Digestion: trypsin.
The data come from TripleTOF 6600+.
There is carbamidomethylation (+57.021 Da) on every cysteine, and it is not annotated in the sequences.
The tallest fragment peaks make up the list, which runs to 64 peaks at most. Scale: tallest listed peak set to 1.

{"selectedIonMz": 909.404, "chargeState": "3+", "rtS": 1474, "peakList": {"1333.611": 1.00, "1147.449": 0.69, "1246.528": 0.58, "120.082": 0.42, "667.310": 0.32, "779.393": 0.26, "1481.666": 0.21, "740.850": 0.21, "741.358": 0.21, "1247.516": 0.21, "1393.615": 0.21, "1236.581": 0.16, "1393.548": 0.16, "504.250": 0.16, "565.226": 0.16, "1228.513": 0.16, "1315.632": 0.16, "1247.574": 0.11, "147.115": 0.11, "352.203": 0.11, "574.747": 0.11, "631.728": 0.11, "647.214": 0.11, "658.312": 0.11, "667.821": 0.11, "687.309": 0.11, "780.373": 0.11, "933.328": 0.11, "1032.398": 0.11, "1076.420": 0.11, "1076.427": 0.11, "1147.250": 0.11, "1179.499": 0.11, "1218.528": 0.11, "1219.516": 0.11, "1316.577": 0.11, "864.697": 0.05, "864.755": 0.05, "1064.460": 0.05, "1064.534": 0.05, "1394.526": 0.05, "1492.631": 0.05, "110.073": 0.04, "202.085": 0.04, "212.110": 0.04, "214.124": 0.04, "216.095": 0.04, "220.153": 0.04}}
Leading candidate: TLHDDYDSEAVFPNDDIFQGHYK
Posterior probability: 90%
Modified residues: none
Molecular formula: C122H168N30O42
Theoretical neutral mass: 2725.1932 Da
Bond coverage: 9 of 22
Neutral mass: 2725.190 Da
Residues the ladder does not order: T1-H3, D4-E9, N14-I17, F18-Q19, G20-Y22
Assigned peaks:
110.073: immonium H
120.082: immonium F
147.115: y1
352.203: b3
504.250: y4
565.226: b10-H2O++
658.312: y11-H2O++
667.310: y11++
740.850: y12++
741.358: y12++ isotope
779.393: y6
1064.460: y18-NH3++
1076.420: b9
1147.449: b10
1179.499: y20-NH3++
1218.528: a11
1219.516: y10-NH3
1228.513: b11-H2O
1236.581: y10
1246.528: b11
1247.516: y21-H2O++
1315.632: y11-H2O
1316.577: y11-NH3
1333.611: y11
1393.615: b12